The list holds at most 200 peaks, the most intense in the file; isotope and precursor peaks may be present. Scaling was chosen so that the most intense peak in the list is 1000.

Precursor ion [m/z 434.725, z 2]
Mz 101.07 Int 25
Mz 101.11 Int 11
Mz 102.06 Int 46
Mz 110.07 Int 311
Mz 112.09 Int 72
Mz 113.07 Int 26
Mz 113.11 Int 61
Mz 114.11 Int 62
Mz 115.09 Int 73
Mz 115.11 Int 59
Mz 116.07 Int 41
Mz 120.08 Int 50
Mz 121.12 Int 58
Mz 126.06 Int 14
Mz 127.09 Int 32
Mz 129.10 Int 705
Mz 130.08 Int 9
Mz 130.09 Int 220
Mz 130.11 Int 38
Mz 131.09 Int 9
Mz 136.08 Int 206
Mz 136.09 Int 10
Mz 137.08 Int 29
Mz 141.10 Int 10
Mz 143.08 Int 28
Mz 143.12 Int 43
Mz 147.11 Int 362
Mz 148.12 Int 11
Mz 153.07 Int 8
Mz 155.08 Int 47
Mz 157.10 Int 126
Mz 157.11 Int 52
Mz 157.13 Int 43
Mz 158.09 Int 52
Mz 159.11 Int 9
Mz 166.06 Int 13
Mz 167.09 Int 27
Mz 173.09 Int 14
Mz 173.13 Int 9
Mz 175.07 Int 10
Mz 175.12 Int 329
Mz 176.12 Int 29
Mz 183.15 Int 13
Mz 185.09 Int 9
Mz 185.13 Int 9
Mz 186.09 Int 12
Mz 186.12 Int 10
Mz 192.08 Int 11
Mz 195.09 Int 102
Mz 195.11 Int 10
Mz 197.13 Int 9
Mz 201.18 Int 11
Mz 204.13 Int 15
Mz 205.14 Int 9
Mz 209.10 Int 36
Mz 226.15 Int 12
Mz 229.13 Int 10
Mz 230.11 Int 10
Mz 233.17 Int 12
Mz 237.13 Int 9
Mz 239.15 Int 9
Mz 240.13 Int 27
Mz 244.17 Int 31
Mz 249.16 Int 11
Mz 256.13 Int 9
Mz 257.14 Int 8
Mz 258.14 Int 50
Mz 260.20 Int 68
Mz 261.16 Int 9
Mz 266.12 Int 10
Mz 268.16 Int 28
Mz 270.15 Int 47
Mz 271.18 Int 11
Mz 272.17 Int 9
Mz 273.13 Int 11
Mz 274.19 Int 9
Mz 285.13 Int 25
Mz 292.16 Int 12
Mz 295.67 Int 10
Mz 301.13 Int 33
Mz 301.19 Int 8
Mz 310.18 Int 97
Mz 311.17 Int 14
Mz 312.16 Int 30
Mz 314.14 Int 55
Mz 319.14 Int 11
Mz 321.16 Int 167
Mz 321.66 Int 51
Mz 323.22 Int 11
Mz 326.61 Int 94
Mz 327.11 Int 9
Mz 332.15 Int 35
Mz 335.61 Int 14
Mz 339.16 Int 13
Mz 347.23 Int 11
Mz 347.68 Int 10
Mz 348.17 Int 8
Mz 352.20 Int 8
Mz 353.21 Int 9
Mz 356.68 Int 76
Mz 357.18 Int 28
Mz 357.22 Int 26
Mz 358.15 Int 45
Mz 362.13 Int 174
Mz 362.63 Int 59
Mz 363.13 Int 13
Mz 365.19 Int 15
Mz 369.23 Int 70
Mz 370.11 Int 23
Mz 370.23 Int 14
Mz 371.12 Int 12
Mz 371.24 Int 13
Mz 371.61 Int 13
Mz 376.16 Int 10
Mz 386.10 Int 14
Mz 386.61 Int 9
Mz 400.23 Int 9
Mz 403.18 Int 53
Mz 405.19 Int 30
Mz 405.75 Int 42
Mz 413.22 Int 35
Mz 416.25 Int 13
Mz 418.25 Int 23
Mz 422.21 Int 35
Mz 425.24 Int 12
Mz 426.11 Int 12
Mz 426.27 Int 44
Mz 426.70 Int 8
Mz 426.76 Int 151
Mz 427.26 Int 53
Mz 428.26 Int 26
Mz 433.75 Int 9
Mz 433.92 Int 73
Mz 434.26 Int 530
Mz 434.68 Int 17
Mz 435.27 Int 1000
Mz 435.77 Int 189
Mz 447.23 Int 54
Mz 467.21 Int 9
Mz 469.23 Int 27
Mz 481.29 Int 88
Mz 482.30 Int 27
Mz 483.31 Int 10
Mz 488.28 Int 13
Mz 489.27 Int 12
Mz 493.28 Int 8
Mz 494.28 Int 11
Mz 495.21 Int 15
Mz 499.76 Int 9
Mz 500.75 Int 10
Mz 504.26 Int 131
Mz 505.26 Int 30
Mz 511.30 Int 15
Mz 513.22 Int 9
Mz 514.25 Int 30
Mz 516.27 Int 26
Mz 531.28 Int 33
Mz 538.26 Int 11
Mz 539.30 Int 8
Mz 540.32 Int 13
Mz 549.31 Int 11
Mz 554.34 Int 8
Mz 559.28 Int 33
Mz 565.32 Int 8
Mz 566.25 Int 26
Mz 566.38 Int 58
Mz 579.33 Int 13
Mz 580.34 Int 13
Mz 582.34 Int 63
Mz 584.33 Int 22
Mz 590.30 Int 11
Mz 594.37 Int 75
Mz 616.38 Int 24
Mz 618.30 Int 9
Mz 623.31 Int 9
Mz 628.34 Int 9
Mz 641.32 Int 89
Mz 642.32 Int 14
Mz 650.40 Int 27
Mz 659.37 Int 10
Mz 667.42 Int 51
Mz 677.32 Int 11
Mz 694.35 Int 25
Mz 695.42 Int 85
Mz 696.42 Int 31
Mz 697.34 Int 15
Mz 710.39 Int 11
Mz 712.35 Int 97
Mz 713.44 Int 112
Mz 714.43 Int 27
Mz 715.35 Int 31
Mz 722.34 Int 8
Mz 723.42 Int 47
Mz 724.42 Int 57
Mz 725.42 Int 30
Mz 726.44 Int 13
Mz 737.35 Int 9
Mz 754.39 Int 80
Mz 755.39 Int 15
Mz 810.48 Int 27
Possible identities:
#1 (carb)-IAHGHYK, 0.99
Formula: C39H57N13O10 | Bond coverage: 6 of 6 | Protein match: C4b-binding protein alpha chain (C4BPA, P04003) | Order taken from the database: none
Fragment ions:
- immonium K, 101.11
- immonium H, 110.07
- a1+, 129.10
- y1-NH3+, 130.09
- a1+ M+1, 130.11
- y1-NH3+ M+1, 131.09
- immonium Y, 136.08
- immonium Y M+1, 137.08
- y1+, 147.11
- y1+ M+1, 148.12
- b1+, 157.10
- int. HG-CO, 167.09
- int. HG, 195.09
- int. AH, 209.10
- int. AHG, 266.12
- int. HY-CO, 273.13
- y2-H2O+, 292.16
- int. HY, 301.13
- y2+, 310.18
- y5++, 321.16
- y5++ M+1, 321.66
- int. HGH, 332.15
- y6-NH3++, 348.17
- y6++, 356.68
- y6++ M+1, 357.18
- b3+, 365.19
- int. AHGH, 403.18
- b4+, 422.21
- y3+, 447.23
- int. HGHY, 495.21
- y4+, 504.26
- y4+ M+1, 505.26
- a5+, 531.28
- b5+, 559.28
- y5+, 641.32
- y5+ M+1, 642.32
- y6+, 712.35
- b6+, 722.34

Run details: Derived from Homo sapiens. The sample: material: liver tissue; method: LC-MS/MS, Q Exactive HF. Enzyme: trypsin. How were the ions fragmented? By HCD.